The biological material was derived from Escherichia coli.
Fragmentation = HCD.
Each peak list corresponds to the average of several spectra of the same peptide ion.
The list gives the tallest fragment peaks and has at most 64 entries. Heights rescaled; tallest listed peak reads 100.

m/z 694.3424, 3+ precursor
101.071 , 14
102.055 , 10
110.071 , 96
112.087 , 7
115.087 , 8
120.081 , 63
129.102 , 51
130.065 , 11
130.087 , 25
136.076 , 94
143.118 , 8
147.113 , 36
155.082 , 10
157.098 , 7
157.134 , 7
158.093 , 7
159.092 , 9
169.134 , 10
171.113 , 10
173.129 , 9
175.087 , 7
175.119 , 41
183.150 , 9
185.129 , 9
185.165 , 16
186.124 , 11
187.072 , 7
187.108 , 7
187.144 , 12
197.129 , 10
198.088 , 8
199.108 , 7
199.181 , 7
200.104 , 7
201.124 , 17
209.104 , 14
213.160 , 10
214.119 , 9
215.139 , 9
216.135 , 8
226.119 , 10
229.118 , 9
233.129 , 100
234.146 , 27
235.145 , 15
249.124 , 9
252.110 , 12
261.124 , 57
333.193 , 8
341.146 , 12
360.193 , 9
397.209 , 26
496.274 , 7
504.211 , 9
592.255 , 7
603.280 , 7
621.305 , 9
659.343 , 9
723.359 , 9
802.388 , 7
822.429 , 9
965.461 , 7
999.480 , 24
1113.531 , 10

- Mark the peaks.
  147.113 [y1 +K], 234.146 [y2 +S], 397.209 [y3 +Y], 199.108 [y3 2+], 496.274 [y4 +V], 659.343 [y5 +Y], 999.480 [y8 +PQD], 1113.531 [y9 +N], 261.124 [b2 +PY], 360.193 [b3 +V], 621.305 [b6 +GGF], 129.102 [y1-H2O], 130.087 [y1-NH3], 216.135 [y2-H2O], 233.129 [a2], 157.098 [internal-VG], 214.119 [internal-VGG], 226.119 [internal-PQ], 252.110 [internal-HN], 341.146 [internal-PQD], 504.211 [internal-PQDY], 603.280 [internal-PQDYV], 101.071 [Imm-Q], 110.071 [Imm-H], 120.081 [Imm-F], 136.076 [Imm-Y]

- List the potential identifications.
  1) PYVGGFPLHNPQDYVYSK [99%]